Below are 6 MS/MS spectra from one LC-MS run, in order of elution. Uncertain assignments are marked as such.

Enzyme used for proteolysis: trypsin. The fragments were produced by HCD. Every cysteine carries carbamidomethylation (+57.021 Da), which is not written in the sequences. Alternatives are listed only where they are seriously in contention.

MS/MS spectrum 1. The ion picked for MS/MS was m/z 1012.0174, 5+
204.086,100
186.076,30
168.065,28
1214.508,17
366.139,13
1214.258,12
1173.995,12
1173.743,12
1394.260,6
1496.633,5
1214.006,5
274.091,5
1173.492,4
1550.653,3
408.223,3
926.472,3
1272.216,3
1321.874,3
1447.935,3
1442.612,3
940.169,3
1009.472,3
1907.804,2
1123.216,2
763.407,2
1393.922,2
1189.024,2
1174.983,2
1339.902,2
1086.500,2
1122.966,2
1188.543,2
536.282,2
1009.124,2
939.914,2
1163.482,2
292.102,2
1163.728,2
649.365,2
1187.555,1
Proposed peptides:
- SCQDINECEHRNHTCNLQQTCYNLQGGFK carrying about 1445 Da of N-glycan of unsettled composition, probability 90%
Measured neutral mass: 5055.051 Da
Peak assignments: 168.065: oxonium HexNAc-2H2O, 186.076: oxonium HexNAc-H2O, 204.086: oxonium HexNAc, 366.139: oxonium HexHexNAc, 408.223: y4, 536.282: y5, 649.365: y6, 763.407: y7, 926.472: y8, 1086.500: y9, 1187.555: y10, 1339.902: Y2+++, 1393.922: Y3+++, 1394.260: Y3+++ M+1, 1447.935: Y4+++, 1907.804: Y1++

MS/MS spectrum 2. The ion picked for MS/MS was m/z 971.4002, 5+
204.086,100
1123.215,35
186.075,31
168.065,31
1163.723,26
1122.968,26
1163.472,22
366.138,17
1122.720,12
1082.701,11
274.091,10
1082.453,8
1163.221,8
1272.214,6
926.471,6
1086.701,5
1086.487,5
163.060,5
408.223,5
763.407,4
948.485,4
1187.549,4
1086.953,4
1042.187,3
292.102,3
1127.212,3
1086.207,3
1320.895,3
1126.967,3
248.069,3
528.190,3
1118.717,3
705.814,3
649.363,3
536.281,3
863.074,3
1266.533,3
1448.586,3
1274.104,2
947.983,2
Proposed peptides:
- SCQDINECEHRNHTCNLQQTCYNLQGGFK, glycosylated (about 1241 Da of glycan, composition uncertain), probability 90%
Measured neutral mass: 4851.965 Da
Peak assignments: 168.065: oxonium HexNAc-2H2O, 186.075: oxonium HexNAc-H2O, 204.086: oxonium HexNAc, 248.069: b2, 366.138: oxonium HexHexNAc, 408.223: y4, 528.190: oxonium Hex2HexNAc, 536.281: y5, 649.363: y6, 763.407: y7, 926.471: y8, 1086.207: Y4++++, 1187.549: y10, 1272.214: Y1+++, 1320.895: Y1+Fuc+++

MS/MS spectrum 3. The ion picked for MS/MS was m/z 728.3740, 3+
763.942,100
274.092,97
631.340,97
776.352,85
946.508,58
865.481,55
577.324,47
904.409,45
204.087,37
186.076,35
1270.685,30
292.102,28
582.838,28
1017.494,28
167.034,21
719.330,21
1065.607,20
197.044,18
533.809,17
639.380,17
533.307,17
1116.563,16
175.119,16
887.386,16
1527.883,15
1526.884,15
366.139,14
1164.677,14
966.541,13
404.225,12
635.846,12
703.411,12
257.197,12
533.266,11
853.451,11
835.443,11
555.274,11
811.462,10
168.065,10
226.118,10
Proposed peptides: no peptide assigned
Measured neutral mass: 2182.100 Da

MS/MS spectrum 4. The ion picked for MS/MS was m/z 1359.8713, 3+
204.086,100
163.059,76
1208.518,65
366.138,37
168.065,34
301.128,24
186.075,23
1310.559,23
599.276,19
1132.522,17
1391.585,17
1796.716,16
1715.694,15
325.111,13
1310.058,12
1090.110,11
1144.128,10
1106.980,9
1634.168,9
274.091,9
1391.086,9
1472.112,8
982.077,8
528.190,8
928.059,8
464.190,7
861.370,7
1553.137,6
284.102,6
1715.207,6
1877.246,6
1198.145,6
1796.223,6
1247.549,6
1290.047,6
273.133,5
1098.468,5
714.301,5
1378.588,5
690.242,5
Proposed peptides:
- YHYNGSLMDGTLFDSSYSR plus an N-glycan near 1865 Da; its composition is open, probability 90%
Measured neutral mass: 4076.592 Da
Peak assignments: 168.065: oxonium HexNAc-2H2O, 186.075: oxonium HexNAc-H2O, 204.086: oxonium HexNAc, 273.133: a2, 301.128: b2, 366.138: oxonium HexHexNAc, 464.190: b3, 528.190: oxonium Hex2HexNAc, 599.276: y5, 714.301: y6, 861.370: y7, 1106.980: Y0++, 1132.522: y10, 1208.518: Y1++, 1247.549: y11, 1310.058: Y2++, 1310.559: Y2++ M+1, 1378.588: y12, 1391.086: Y3++, 1391.585: Y3++ M+1, 1472.112: Y4++, 1553.137: Y5++

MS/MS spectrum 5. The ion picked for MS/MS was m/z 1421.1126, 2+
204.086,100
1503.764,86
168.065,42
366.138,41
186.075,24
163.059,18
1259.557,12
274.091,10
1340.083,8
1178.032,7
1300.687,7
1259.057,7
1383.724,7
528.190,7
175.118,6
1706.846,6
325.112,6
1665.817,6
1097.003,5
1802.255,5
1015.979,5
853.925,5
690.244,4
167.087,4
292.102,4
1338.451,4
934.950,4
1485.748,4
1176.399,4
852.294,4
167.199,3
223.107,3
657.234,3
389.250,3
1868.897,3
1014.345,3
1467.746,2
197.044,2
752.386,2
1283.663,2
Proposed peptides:
- SYFSSLNLTIR plus an N-glycan near 1541 Da; its composition is open, probability 90%
Measured neutral mass: 2840.211 Da
Peak assignments: 168.065: oxonium HexNAc-2H2O, 175.118: y1, 186.075: oxonium HexNAc-H2O, 204.086: oxonium HexNAc, 223.107: a2, 366.138: oxonium HexHexNAc, 389.250: y3, 528.190: oxonium Hex2HexNAc, 752.386: Y1++, 853.925: Y2++, 934.950: Y3++, 1015.979: Y4++, 1097.003: Y5++, 1300.687: Y0, 1503.764: Y1, 1706.846: Y2, 1868.897: Y3

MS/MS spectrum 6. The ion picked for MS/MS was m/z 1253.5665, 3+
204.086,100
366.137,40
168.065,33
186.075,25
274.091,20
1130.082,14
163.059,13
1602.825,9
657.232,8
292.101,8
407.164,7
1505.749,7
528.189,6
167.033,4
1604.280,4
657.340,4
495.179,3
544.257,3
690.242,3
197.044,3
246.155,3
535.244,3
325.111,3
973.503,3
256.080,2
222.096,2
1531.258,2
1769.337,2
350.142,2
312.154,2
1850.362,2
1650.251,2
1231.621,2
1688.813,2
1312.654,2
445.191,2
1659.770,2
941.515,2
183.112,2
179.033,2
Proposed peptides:
- VTEVDIPSVQILNLSSDAR, glycosylated (about 1703 Da of glycan, composition uncertain), probability 90%
Measured neutral mass: 3757.678 Da
Peak assignments: 168.065: oxonium HexNAc-2H2O, 183.112: b2-H2O, 186.075: oxonium HexNAc-H2O, 204.086: oxonium HexNAc, 246.155: y2, 312.154: b3-H2O, 366.137: oxonium HexHexNAc, 445.191: int(TEVD), 528.189: oxonium Hex2HexNAc, 535.244: y5, 544.257: b5, 657.340: b6, 1130.082: Y1++, 1231.621: Y2++, 1312.654: Y3++